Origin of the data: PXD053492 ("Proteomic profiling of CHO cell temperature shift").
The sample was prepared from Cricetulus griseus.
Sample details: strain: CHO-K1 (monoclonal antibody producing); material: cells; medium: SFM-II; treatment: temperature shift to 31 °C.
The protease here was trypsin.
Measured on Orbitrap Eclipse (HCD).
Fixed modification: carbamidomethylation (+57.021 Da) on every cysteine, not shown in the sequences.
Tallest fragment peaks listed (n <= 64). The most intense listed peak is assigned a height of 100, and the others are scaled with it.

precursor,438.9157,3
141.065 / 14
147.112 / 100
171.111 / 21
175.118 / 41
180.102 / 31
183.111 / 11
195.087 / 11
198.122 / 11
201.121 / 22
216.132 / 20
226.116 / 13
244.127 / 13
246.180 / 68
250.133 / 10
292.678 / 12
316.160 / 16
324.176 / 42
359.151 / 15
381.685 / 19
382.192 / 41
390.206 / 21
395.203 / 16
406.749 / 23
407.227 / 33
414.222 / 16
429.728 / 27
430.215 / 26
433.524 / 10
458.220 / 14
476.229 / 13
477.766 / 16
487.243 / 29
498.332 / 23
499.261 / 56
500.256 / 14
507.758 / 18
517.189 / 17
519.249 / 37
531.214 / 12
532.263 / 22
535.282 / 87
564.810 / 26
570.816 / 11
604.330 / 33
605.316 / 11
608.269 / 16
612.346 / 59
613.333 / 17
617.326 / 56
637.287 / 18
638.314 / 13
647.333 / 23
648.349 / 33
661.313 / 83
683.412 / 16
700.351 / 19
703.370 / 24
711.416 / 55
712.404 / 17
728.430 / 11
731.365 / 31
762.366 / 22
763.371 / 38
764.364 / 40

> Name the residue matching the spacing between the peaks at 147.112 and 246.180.
Observed 99.068, residue mass 99.068, matched to valine (V).

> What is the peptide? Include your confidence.
VRQDLVKDDVK (0.99)

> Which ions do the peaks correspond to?
ion	m/z
y1	147.112
b9++	535.282
y2	246.180
b5	612.346
b4	499.261
b6	711.416
y5	604.330
b8++	477.766
y4-H2O	458.220
y4	476.229
b4++	250.133

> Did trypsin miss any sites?
The count is 2, after R2 and K7.

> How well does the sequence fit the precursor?
Theory gives m/z 438.9174; the error is then -3.8 ppm.